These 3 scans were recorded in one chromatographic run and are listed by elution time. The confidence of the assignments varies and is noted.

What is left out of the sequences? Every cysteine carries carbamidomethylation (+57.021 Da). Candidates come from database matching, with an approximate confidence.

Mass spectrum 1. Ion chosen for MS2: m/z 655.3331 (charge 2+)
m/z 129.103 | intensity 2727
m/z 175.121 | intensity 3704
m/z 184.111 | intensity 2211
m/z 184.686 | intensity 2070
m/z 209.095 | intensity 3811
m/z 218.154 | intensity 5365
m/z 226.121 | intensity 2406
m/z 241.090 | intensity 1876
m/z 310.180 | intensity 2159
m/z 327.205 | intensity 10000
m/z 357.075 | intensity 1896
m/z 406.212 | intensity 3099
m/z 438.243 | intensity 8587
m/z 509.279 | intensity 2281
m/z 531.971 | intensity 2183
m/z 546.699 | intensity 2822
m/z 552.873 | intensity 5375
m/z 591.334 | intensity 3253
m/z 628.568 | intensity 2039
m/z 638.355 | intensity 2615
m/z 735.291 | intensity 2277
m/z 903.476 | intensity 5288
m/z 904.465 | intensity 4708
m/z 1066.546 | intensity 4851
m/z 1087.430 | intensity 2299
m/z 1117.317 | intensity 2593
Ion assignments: no assignments
Suggested sequence: unknown

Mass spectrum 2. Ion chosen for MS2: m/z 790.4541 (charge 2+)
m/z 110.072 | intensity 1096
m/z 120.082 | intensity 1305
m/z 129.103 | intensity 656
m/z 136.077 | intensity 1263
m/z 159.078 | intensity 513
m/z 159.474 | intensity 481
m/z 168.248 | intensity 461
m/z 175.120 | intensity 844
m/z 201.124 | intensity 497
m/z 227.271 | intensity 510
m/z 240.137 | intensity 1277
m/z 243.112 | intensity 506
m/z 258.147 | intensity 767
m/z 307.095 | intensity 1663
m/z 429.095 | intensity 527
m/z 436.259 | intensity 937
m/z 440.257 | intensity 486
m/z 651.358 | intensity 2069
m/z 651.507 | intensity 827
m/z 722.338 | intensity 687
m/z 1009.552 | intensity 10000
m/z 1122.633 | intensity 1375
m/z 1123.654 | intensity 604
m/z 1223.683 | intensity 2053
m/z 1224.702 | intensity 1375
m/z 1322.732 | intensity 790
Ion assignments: 175.120 = y1 +R, 1009.552 = y8, 1122.633 = y9 +L, 1223.683 = y10 +T, 159.078 = b2 +AS, 258.147 = b3 +V, 240.137 = b3-18, 440.257 = b5-18, 201.124 = internal-VT, 120.082 = F immonium, 136.077 = Y immonium
Suggested sequence: ASVVTLPVYLNFTR
P(correct): 90%
Formula: C74H118N18O20; Theoretical neutral mass: 1578.8770 Da; Intensity explained: 61%; Protein: Cytoplasmic dynein 1 heavy chain 1 (DYNC1H1, Q14204)

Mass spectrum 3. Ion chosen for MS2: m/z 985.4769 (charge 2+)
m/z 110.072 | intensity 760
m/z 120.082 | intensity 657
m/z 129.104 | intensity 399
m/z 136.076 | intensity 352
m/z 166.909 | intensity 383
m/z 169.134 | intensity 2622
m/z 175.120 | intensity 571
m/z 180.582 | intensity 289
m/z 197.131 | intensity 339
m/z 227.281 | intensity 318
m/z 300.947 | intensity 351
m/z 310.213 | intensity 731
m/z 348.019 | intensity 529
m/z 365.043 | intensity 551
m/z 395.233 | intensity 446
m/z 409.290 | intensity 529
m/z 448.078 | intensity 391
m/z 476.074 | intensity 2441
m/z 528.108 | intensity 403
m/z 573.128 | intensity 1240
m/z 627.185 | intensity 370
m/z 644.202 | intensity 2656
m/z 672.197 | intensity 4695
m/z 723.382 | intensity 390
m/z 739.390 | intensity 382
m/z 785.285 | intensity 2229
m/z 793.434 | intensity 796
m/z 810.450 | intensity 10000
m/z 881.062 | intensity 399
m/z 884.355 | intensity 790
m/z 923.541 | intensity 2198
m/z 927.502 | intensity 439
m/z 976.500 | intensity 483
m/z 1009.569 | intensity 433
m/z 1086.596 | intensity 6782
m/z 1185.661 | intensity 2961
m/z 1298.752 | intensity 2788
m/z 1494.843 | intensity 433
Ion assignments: no assignments
Suggested sequence: unassigned

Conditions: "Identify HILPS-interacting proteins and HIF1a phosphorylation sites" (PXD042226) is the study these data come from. The sample was taken from Homo sapiens. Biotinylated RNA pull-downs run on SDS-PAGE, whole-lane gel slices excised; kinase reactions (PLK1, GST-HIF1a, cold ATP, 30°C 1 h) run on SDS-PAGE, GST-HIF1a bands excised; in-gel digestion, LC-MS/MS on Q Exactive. Recorded for this sample: material: RNA pull-down eluate; treatment: bait: biotinylated antisense HILPS RNA (control). Digestion protease: trypsin. Instrument = Q Exactive; fragmentation = HCD.